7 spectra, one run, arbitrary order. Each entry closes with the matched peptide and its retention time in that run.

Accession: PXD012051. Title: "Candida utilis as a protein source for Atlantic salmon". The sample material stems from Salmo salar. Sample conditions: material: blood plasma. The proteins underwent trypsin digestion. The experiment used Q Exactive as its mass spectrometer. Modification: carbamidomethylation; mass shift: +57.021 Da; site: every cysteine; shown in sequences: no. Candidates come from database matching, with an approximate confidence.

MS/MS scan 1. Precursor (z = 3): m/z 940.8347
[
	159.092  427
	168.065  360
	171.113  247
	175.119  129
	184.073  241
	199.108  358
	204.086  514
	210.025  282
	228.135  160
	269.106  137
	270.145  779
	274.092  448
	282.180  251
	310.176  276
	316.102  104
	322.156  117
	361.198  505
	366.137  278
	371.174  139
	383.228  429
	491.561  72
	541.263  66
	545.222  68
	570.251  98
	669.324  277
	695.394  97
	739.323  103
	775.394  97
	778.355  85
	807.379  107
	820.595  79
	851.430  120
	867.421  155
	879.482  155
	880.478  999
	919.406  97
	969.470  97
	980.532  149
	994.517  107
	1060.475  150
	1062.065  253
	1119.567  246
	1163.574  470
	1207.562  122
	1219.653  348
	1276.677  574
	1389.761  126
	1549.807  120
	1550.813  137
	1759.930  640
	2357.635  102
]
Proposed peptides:
1) TPALLSDYSLPICLGPKDFTETLLR, secure, 99%
What each peak is:
[
	159.092  427 unknown
	168.065  360 unknown
	171.113  247 a2
	175.119  129 y1
	184.073  241 unknown
	199.108  358 b2
	204.086  514 unknown
	210.025  282 unknown
	228.135  160 unknown
	269.106  137 unknown
	270.145  779 b3
	274.092  448 unknown
	282.180  251 internal PAL
	310.176  276 unknown
	316.102  104 unknown
	322.156  117 unknown
	361.198  505 unknown
	366.137  278 unknown
	371.174  139 internal PIC
	383.228  429 b4
	491.561  72 unknown
	541.263  66 unknown
	545.222  68 unknown
	570.251  98 unknown
	669.324  277 unknown
	695.394  97 y12(2+)
	739.323  103 unknown
	775.394  97 y13(2+)
	778.355  85 unknown
	807.379  107 unknown
	820.595  79 unknown
	851.430  120 unknown
	867.421  155 unknown
	879.482  155 y7
	880.478  999 y15(2+)
	919.406  97 unknown
	969.470  97 unknown
	980.532  149 y17(2+)
	994.517  107 y8
	1060.475  150 unknown
	1062.065  253 y18(2+)
	1119.567  246 y19(2+)
	1163.574  470 unknown
	1207.562  122 unknown
	1219.653  348 y10
	1276.677  574 y11
	1389.761  126 y12
	1549.807  120 y13
	1550.813  137 y13 isotope
	1759.930  640 y15
	2357.635  102 unknown
]
Recorded at 132.8 min

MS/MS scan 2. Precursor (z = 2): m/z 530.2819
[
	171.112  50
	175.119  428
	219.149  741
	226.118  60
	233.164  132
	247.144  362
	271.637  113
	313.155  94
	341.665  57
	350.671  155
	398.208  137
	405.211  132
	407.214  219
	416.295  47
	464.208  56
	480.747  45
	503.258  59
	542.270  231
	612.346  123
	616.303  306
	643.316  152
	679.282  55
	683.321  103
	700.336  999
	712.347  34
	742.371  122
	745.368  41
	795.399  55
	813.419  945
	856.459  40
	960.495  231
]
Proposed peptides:
1) VFLGTHTER, secure, 99%
What each peak is:
[
	171.112  50 internal LG
	175.119  428 y1
	219.149  741 a2
	226.118  60 unknown
	233.164  132 unknown
	247.144  362 b2
	271.637  113 y4(2+)
	313.155  94 y5-H2O(2+)
	341.665  57 y6-H2O(2+)
	350.671  155 y6(2+)
	398.208  137 y7-H2O(2+)
	405.211  132 y3
	407.214  219 y7(2+)
	416.295  47 unknown
	464.208  56 unknown
	480.747  45 y8(2+)
	503.258  59 unknown
	542.270  231 y4
	612.346  123 unknown
	616.303  306 unknown
	643.316  152 y5
	679.282  55 unknown
	683.321  103 unknown
	700.336  999 y6
	712.347  34 unknown
	742.371  122 unknown
	745.368  41 unknown
	795.399  55 unknown
	813.419  945 y7
	856.459  40 unknown
	960.495  231 y8
]
Recorded at 25.2 min

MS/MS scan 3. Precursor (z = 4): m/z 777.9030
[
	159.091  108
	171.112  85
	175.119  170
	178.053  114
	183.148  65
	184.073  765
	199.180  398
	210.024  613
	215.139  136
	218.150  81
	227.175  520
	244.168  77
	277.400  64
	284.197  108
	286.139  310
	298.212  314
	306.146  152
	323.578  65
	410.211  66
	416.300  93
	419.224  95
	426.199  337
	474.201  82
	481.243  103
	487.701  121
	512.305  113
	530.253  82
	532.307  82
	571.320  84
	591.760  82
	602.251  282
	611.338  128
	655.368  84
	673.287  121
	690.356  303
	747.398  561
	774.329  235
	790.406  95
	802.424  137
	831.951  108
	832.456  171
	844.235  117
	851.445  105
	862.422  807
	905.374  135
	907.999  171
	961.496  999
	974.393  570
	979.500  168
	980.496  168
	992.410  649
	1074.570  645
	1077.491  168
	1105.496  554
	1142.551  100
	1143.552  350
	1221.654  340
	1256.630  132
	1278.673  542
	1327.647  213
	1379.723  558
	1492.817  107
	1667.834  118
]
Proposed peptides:
1) NSERDATMSILDIGLLTGFIVDTDDLKR, secure, 99%
What each peak is:
[
	159.091  108 unknown
	171.112  85 internal IG
	175.119  170 y1
	178.053  114 unknown
	183.148  65 unknown
	184.073  765 b2-H2O
	199.180  398 internal IL-CO
	210.024  613 unknown
	215.139  136 internal LT
	218.150  81 unknown
	227.175  520 internal IL
	244.168  77 unknown
	277.400  64 unknown
	284.197  108 internal IGL
	286.139  310 internal DIG
	298.212  314 unknown
	306.146  152 internal TGF
	323.578  65 unknown
	410.211  66 unknown
	416.300  93 y3
	419.224  95 unknown
	426.199  337 unknown
	474.201  82 unknown
	481.243  103 y8(2+)
	487.701  121 b9-H2O(2+)
	512.305  113 unknown
	530.253  82 unknown
	532.307  82 unknown
	571.320  84 unknown
	591.760  82 unknown
	602.251  282 b5
	611.338  128 y10(2+)
	655.368  84 unknown
	673.287  121 b6
	690.356  303 y12(2+)
	747.398  561 y6
	774.329  235 b7
	790.406  95 unknown
	802.424  137 unknown
	831.951  108 y15(2+)
	832.456  171 y15(2+) isotope
	844.235  117 unknown
	851.445  105 unknown
	862.422  807 y7
	905.374  135 b8
	907.999  171 unknown
	961.496  999 y8
	974.393  570 b9-H2O
	979.500  168 unknown
	980.496  168 unknown
	992.410  649 b9
	1074.570  645 y9
	1077.491  168 unknown
	1105.496  554 b10
	1142.551  100 unknown
	1143.552  350 unknown
	1221.654  340 y10
	1256.630  132 unknown
	1278.673  542 y11
	1327.647  213 unknown
	1379.723  558 y12
	1492.817  107 y13
	1667.834  118 unknown
]
Recorded at 145.5 min

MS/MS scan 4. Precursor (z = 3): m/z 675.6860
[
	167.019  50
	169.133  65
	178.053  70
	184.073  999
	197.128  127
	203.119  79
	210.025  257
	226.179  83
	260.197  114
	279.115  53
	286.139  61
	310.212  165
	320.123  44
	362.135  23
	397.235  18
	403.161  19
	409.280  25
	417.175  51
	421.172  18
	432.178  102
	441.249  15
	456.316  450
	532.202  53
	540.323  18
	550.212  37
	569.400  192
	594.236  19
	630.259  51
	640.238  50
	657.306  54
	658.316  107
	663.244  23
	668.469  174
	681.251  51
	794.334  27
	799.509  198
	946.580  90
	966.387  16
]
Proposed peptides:
1) DGFTEMLGDLFMVLPVIK, secure, 99%
What each peak is:
[
	167.019  50 unknown
	169.133  65 unknown
	178.053  70 unknown
	184.073  999 unknown
	197.128  127 unknown
	203.119  79 unknown
	210.025  257 unknown
	226.179  83 unknown
	260.197  114 y2
	279.115  53 unknown
	286.139  61 internal LGD
	310.212  165 internal VLP
	320.123  44 b3
	362.135  23 internal TEM
	397.235  18 unknown
	403.161  19 b4-H2O
	409.280  25 internal VLPV
	417.175  51 unknown
	421.172  18 b4
	432.178  102 unknown
	441.249  15 internal MVLP
	456.316  450 y4
	532.202  53 b5-H2O
	540.323  18 unknown
	550.212  37 b5
	569.400  192 y5
	594.236  19 unknown
	630.259  51 unknown
	640.238  50 unknown
	657.306  54 unknown
	658.316  107 unknown
	663.244  23 b6-H2O
	668.469  174 y6
	681.251  51 b6
	794.334  27 b7
	799.509  198 y7
	946.580  90 y8
	966.387  16 b9
]
Recorded at 164.5 min

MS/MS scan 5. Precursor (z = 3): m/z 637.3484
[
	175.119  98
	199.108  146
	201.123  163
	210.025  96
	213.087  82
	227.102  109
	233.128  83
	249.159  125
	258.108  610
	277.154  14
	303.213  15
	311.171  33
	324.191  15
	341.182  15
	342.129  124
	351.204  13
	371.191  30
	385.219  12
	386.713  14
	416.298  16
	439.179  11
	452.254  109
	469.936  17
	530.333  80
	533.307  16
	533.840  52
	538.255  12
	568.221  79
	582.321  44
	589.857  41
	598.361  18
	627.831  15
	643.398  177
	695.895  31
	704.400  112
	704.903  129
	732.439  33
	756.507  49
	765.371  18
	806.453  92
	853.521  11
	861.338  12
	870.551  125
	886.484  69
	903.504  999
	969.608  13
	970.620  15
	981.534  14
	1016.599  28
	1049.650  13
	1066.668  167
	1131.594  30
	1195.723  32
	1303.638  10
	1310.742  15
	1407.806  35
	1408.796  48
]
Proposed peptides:
1) LYPEPDEPVNILNIKR, secure, 99%
What each peak is:
[
	175.119  98 y1
	199.108  146 unknown
	201.123  163 unknown
	210.025  96 unknown
	213.087  82 unknown
	227.102  109 unknown
	233.128  83 unknown
	249.159  125 a2
	258.108  610 unknown
	277.154  14 b2
	303.213  15 y2
	311.171  33 internal PVN
	324.191  15 unknown
	341.182  15 unknown
	342.129  124 internal EPD
	351.204  13 unknown
	371.191  30 unknown
	385.219  12 unknown
	386.713  14 unknown
	416.298  16 y3
	439.179  11 internal PEPD
	452.254  109 unknown
	469.936  17 unknown
	530.333  80 unknown
	533.307  16 unknown
	533.840  52 y9(2+)
	538.255  12 unknown
	568.221  79 internal PEPDE
	582.321  44 unknown
	589.857  41 unknown
	598.361  18 y10(2+)
	627.831  15 unknown
	643.398  177 unknown
	695.895  31 y12-NH3(2+)
	704.400  112 y12(2+)
	704.903  129 y12(2+) isotope
	732.439  33 unknown
	756.507  49 y6
	765.371  18 unknown
	806.453  92 unknown
	853.521  11 y7-NH3
	861.338  12 unknown
	870.551  125 y7
	886.484  69 unknown
	903.504  999 unknown
	969.608  13 unknown
	970.620  15 unknown
	981.534  14 unknown
	1016.599  28 unknown
	1049.650  13 y9-NH3
	1066.668  167 y9
	1131.594  30 unknown
	1195.723  32 y10
	1303.638  10 unknown
	1310.742  15 y11
	1407.806  35 y12
	1408.796  48 unknown
]
Recorded at 84.7 min

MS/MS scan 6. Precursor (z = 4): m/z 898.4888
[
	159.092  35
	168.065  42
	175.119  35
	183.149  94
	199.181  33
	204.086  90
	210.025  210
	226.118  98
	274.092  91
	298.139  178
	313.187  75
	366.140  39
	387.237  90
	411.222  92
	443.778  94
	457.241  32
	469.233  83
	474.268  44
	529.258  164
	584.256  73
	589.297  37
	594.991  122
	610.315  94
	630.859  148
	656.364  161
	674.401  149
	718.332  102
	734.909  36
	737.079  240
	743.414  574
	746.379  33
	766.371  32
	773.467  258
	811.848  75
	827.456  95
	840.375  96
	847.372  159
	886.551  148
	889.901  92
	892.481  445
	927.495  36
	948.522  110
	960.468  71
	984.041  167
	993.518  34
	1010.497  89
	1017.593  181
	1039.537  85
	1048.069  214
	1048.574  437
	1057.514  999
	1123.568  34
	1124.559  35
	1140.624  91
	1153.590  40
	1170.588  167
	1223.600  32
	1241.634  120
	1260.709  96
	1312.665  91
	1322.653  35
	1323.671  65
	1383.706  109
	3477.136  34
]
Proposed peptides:
1) RVAAYLVLMKDPQPAELAQLAAALPIEEDQQAK, secure, 99%
What each peak is:
[
	159.092  35 unknown
	168.065  42 unknown
	175.119  35 unknown
	183.149  94 unknown
	199.181  33 unknown
	204.086  90 unknown
	210.025  210 unknown
	226.118  98 internal PQ
	274.092  91 unknown
	298.139  178 internal PAE
	313.187  75 internal LAQ
	366.140  39 unknown
	387.237  90 b7(2+)
	411.222  92 internal PAEL
	443.778  94 b8(2+)
	457.241  32 y4-NH3
	469.233  83 unknown
	474.268  44 y4
	529.258  164 y9(2+)
	584.256  73 internal PIEED
	589.297  37 y5
	594.991  122 b16(3+)
	610.315  94 internal PAELAQ
	630.859  148 b11(2+)
	656.364  161 b18(3+)
	674.401  149 b6
	718.332  102 y6
	734.909  36 b13-NH3(2+)
	737.079  240 unknown
	743.414  574 b13(2+)
	746.379  33 unknown
	766.371  32 unknown
	773.467  258 b7
	811.848  75 unknown
	827.456  95 b15(2+)
	840.375  96 unknown
	847.372  159 y7
	886.551  148 b8
	889.901  92 unknown
	892.481  445 unknown
	927.495  36 unknown
	948.522  110 b17(2+)
	960.468  71 y8
	984.041  167 b18(2+)
	993.518  34 unknown
	1010.497  89 unknown
	1017.593  181 b9
	1039.537  85 unknown
	1048.069  214 b19(2+)
	1048.574  437 b19(2+) isotope
	1057.514  999 y9
	1123.568  34 unknown
	1124.559  35 unknown
	1140.624  91 unknown
	1153.590  40 y10-NH3
	1170.588  167 y10
	1223.600  32 unknown
	1241.634  120 y11
	1260.709  96 b11
	1312.665  91 y12
	1322.653  35 unknown
	1323.671  65 unknown
	1383.706  109 y13
	3477.136  34 unknown
]
Recorded at 123.2 min

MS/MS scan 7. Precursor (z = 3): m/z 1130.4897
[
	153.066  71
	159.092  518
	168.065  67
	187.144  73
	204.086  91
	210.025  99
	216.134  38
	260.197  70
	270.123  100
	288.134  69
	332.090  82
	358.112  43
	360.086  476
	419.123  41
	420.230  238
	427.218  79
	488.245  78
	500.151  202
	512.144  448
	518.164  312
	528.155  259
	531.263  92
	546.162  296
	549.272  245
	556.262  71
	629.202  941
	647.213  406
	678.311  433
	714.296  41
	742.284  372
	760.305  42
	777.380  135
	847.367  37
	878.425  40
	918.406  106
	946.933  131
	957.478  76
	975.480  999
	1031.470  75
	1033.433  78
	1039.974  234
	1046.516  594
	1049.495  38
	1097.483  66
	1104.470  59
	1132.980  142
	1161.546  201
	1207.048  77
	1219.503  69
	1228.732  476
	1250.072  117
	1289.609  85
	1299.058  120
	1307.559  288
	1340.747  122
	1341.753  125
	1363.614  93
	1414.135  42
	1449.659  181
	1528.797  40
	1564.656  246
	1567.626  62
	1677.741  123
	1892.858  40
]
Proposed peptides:
1) CDTWTINSFADGESKIDCQDAPTVEECIK, secure, 99%
What each peak is:
[
	153.066  71 unknown
	159.092  518 imm. W
	168.065  67 unknown
	187.144  73 unknown
	204.086  91 unknown
	210.025  99 unknown
	216.134  38 internal SK
	260.197  70 y2
	270.123  100 internal TW-H2O
	288.134  69 internal TW
	332.090  82 unknown
	358.112  43 unknown
	360.086  476 unknown
	419.123  41 internal EEC
	420.230  238 y3
	427.218  79 internal PTVE
	488.245  78 y8(2+)
	500.151  202 unknown
	512.144  448 unknown
	518.164  312 unknown
	528.155  259 unknown
	531.263  92 y4-H2O
	546.162  296 unknown
	549.272  245 y4
	556.262  71 internal PTVEE
	629.202  941 unknown
	647.213  406 unknown
	678.311  433 y5
	714.296  41 unknown
	742.284  372 unknown
	760.305  42 unknown
	777.380  135 y6
	847.367  37 unknown
	878.425  40 y7
	918.406  106 unknown
	946.933  131 y16(2+)
	957.478  76 y8-H2O
	975.480  999 y8
	1031.470  75 y18-NH3(2+)
	1033.433  78 unknown
	1039.974  234 y18(2+)
	1046.516  594 y9
	1049.495  38 unknown
	1097.483  66 y19(2+)
	1104.470  59 unknown
	1132.980  142 unknown
	1161.546  201 y10
	1207.048  77 unknown
	1219.503  69 unknown
	1228.732  476 unknown
	1250.072  117 y22(2+)
	1289.609  85 y11
	1299.058  120 unknown
	1307.559  288 unknown
	1340.747  122 unknown
	1341.753  125 unknown
	1363.614  93 y24(2+)
	1414.135  42 y25(2+)
	1449.659  181 y12
	1528.797  40 unknown
	1564.656  246 y13
	1567.626  62 b14-NH3
	1677.741  123 y14
	1892.858  40 y16
]
Recorded at 114.5 min